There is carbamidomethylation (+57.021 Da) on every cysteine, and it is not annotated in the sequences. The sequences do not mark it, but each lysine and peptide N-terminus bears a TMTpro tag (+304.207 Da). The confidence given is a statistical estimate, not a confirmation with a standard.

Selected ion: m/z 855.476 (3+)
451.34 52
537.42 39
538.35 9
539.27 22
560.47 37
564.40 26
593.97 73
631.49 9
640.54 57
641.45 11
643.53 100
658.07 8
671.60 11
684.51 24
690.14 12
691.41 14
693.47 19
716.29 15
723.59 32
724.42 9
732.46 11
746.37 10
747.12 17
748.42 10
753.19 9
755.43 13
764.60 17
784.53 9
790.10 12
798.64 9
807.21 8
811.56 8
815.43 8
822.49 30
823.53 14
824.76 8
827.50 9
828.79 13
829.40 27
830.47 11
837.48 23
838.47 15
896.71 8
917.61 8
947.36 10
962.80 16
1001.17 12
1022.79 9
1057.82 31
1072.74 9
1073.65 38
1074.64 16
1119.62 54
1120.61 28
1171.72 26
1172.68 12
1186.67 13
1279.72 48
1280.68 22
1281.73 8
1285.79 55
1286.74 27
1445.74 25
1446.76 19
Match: ELGSPEGVLVCPSIEELK, 0.99
Mods: only the fixed ones
Theoretical neutral mass: 2563.4064 Da
Bond coverage: 10 of 17
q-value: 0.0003
Precursor neutral mass: 2563.406 Da
Peaks accounted for: y1 (451.34) | b8++ (537.42) | y7++ (560.47) | y2 (564.40) | b9++ (593.97) | y8++ (640.54) | b10++ (643.53) | y9++ (690.14) | b4 (691.41) | y3 (693.47) | b11++ (723.59) | y10++ (746.37) | b13++ (815.43) | y4 (822.49) | y4 M+1 (823.53) | b6 or y5-H2O (917.61) | b17++ (1057.82) | b8 (1073.65) | b8 M+1 (1074.64) | y7 (1119.62) | y7 M+1 (1120.61) | b9 (1186.67) | y8 (1279.72) | y8 M+1 (1280.68) | b10 (1285.79) | b10 M+1 (1286.74) | b11 (1445.74) | b11 M+1 (1446.76)

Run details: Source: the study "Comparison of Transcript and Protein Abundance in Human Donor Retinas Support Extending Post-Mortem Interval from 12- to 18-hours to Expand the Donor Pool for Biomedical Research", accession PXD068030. Sample source (organism): Homo sapiens. The protease used was trypsin. Recorded with CID fragmentation (instrument: Orbitrap Eclipse). The fragment scans are low resolution (about ±0.5 m/z).